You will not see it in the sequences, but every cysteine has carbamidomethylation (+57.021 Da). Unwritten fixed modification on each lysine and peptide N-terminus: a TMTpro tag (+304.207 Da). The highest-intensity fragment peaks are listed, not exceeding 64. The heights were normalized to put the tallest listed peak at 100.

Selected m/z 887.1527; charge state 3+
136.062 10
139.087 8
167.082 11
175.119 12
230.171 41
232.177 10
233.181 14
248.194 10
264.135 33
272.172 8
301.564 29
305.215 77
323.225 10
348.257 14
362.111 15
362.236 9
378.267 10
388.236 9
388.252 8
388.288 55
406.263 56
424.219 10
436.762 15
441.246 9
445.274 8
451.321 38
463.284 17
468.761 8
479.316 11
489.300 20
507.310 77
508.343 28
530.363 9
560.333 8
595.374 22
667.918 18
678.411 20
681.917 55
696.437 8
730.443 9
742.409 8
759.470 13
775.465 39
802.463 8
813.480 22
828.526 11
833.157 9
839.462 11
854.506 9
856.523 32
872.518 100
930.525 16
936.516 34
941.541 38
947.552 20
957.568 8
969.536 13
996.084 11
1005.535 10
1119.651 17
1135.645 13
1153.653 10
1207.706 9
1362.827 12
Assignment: TTPPTQKPPS[+79.9663]PPM[+15.9949]SGK, 99%
Modified residues: phosphorylation on S10 and oxidation on M13 | Formula: C96[13C]21H195N22[15N]6O36PS | Monoisotopic mass: 2658.4274 Da | Mass error: +3.3 ppm | Share of listed intensity explained: 59% | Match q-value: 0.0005 | Protein: Abl interactor 2 (Abi2, P62484) | Protein positions: 168-183 | Measured neutral mass: 2658.436 Da
Interpreted peaks:
136.062 10 unknown
139.087 8 unknown
167.082 11 unknown
175.119 12 unknown
230.171 41 unknown
232.177 10 unknown
233.181 14 unknown
248.194 10 unknown
264.135 33 unknown
272.172 8 unknown
301.564 29 unknown
305.215 77 whole tag
323.225 10 unknown
348.257 14 unknown
362.111 15 internal PPS[+79.9663]
362.236 9 unknown
378.267 10 a1
388.236 9 unknown
388.252 8 unknown
388.288 55 unknown
406.263 56 b1
424.219 10 internal PPTQ
436.762 15 y6-CH4SO++
441.246 9 unknown
445.274 8 unknown
451.321 38 y1
463.284 17 unknown
468.761 8 y6++
479.316 11 a2
489.300 20 b2-H2O
507.310 77 b2
508.343 28 y2
530.363 9 unknown
560.333 8 unknown
595.374 22 y3
667.918 18 unknown
678.411 20 y4-CH4SO
681.917 55 b7++
696.437 8 unknown
730.443 9 b8++
742.409 8 y4
759.470 13 internal PTQK
775.465 39 y5-CH4SO
802.463 8 b5
813.480 22 b10-H3PO4++
828.526 11 unknown
833.157 9 unknown
839.462 11 y5
854.506 9 unknown
856.523 32 internal PPTQK
872.518 100 y6-CH4SO
930.525 16 b6
936.516 34 y6
941.541 38 unknown
947.552 20 unknown
957.568 8 unknown
969.536 13 unknown
996.084 11 unknown
1005.535 10 y7-H3PO4
1119.651 17 unknown
1135.645 13 unknown
1153.653 10 unknown
1207.706 9 unknown
1362.827 12 b7

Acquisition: The sample material stems from Mus musculus. Sample conditions: material: brain. Enzyme used for proteolysis: trypsin. Acquisition: HCD on Q Exactive HF.